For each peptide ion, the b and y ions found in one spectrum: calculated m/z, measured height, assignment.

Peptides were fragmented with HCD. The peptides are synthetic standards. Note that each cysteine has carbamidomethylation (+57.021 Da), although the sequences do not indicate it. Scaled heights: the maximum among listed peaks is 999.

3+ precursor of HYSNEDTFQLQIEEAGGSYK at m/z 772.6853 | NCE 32
Mz 147.113 Int 140 = y1
Mz 301.130 Int 280 = b2
Mz 310.176 Int 160 = y2
Mz 316.127 Int 30 = b5++
Mz 373.641 Int 50 = b6++
Mz 388.162 Int 50 = b3
Mz 397.208 Int 120 = y3
Mz 424.164 Int 170 = b7++
Mz 454.230 Int 230 = y4
Mz 497.699 Int 100 = b8++
Mz 502.204 Int 100 = b4
Mz 511.251 Int 440 = y5
Mz 541.262 Int 20 = y10++
Mz 561.728 Int 40 = b9++
Mz 582.288 Int 500 = y6
Mz 618.270 Int 90 = b10++
Mz 631.247 Int 210 = b5
Mz 711.331 Int 430 = y7
Mz 738.841 Int 30 = b12++
Mz 746.274 Int 410 = b6
Mz 840.373 Int 999 = y8
Mz 847.322 Int 799 = b7
Mz 953.457 Int 819 = y9
Mz 994.390 Int 400 = b8
Mz 1008.463 Int 10 = y18++
Mz 1081.516 Int 380 = y10
Mz 1122.449 Int 659 = b9
Mz 1194.600 Int 260 = y11
Mz 1235.533 Int 160 = b10
Mz 1322.659 Int 50 = y12
Mz 1363.591 Int 150 = b11
Mz 1469.727 Int 20 = y13
Mz 1476.675 Int 20 = b12

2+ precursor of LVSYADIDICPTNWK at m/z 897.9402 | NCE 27
Mz 147.113 Int 60 = y1
Mz 213.160 Int 509 = b2
Mz 300.192 Int 320 = b3
Mz 333.192 Int 170 = y2
Mz 447.235 Int 140 = y3
Mz 463.255 Int 40 = b4
Mz 534.292 Int 90 = b5
Mz 548.283 Int 40 = y4
Mz 631.298 Int 90 = y10++
Mz 645.336 Int 899 = y5
Mz 649.319 Int 220 = b6
Mz 748.348 Int 40 = y12++
Mz 762.403 Int 80 = b7
Mz 791.864 Int 40 = y13++
Mz 805.366 Int 779 = y6
Mz 877.430 Int 120 = b8
Mz 918.450 Int 350 = y7
Mz 990.514 Int 30 = b9
Mz 1033.477 Int 999 = y8
Mz 1146.561 Int 390 = y9
Mz 1150.545 Int 10 = b10
Mz 1261.588 Int 679 = y10
Mz 1332.625 Int 519 = y11
Mz 1495.689 Int 110 = y12
Mz 1582.721 Int 380 = y13

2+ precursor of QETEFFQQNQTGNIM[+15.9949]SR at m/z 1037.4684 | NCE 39
Mz 175.119 Int 903 = y1
Mz 258.108 Int 999 = b2
Mz 262.151 Int 941 = y2
Mz 359.156 Int 538 = b3
Mz 409.186 Int 577 = y3
Mz 488.199 Int 288 = b4
Mz 522.270 Int 230 = y4
Mz 635.267 Int 173 = b5
Mz 636.313 Int 58 = y5
Mz 693.335 Int 423 = y6
Mz 782.336 Int 58 = b6
Mz 794.383 Int 461 = y7
Mz 922.441 Int 211 = y8
Mz 1036.484 Int 365 = y9
Mz 1164.543 Int 269 = y10
Mz 1292.601 Int 77 = y11

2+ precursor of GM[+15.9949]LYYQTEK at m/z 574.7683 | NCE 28
Mz 147.113 Int 130 = y1
Mz 205.064 Int 869 = b2
Mz 276.155 Int 70 = y2
Mz 318.148 Int 370 = b3
Mz 377.203 Int 240 = y3
Mz 472.740 Int 20 = y7++
Mz 481.212 Int 50 = b4
Mz 505.262 Int 150 = y4
Mz 546.258 Int 40 = y8++
Mz 668.325 Int 619 = y5
Mz 831.388 Int 759 = y6
Mz 944.472 Int 999 = y7

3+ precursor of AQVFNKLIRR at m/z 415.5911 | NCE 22
Mz 175.119 Int 10 = y1
Mz 200.103 Int 170 = b2
Mz 299.171 Int 20 = b3
Mz 400.267 Int 20 = y6++
Mz 473.801 Int 280 = y7++
Mz 523.335 Int 999 = y8++
Mz 587.364 Int 70 = y9++